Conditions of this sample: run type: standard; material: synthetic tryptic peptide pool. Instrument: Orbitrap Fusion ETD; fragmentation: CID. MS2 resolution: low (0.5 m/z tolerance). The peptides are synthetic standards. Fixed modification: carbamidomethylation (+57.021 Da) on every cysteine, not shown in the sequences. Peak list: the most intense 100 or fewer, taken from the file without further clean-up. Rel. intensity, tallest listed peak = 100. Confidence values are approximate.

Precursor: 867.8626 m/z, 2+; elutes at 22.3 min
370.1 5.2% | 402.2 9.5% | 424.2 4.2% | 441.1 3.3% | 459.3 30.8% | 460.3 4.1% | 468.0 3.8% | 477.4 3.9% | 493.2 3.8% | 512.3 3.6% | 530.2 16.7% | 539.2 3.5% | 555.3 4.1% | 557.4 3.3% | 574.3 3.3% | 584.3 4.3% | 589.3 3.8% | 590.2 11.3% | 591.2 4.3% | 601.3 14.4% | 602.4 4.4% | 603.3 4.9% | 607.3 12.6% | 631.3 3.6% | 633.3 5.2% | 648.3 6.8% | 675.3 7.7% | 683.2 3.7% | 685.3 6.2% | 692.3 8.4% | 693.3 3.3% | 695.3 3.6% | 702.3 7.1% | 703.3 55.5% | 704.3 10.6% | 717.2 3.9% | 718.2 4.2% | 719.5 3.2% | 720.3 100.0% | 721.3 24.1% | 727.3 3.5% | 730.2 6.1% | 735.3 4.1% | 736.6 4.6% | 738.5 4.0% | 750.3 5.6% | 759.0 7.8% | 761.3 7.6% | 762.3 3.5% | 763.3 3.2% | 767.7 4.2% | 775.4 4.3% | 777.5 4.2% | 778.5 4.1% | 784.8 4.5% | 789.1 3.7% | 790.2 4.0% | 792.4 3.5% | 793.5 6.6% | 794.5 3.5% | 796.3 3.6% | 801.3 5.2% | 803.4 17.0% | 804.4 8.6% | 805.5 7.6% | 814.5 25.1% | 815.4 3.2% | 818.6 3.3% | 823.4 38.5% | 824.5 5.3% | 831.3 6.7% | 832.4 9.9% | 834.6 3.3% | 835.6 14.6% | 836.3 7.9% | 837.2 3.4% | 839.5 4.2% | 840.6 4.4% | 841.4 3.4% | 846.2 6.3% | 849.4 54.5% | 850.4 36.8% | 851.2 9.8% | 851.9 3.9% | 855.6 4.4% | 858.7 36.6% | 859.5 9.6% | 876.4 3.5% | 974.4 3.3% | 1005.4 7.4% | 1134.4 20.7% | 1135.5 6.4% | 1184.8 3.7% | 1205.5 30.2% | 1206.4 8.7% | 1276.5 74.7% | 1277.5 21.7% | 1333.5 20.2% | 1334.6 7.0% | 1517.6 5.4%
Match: DRWSSEDEEAAGPSQA - secure
PTMs: none | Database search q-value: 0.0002 | Precursor neutral mass: 1733.711 Da | Stretches of unproven order: D1-W3, S4-E6, P13-S14
Assignments:
mz,ion
402.2,y4
459.3,y5
460.3,y5 M+1
512.3,y6-H2O
530.2,y6
584.3,y7-NH3
601.3,y7
602.4,y7 M+1
761.3,b6
762.3,b6 M+1
814.5,b15-H2O++
823.4,b15++
858.7,p-H2O++
876.4,b7
974.4,y10
1005.4,b8
1134.4,b9
1135.5,b9 M+1
1205.5,b10
1206.4,b10 M+1
1276.5,b11
1277.5,y13
1333.5,b12
1334.6,b12 M+1
1517.6,b14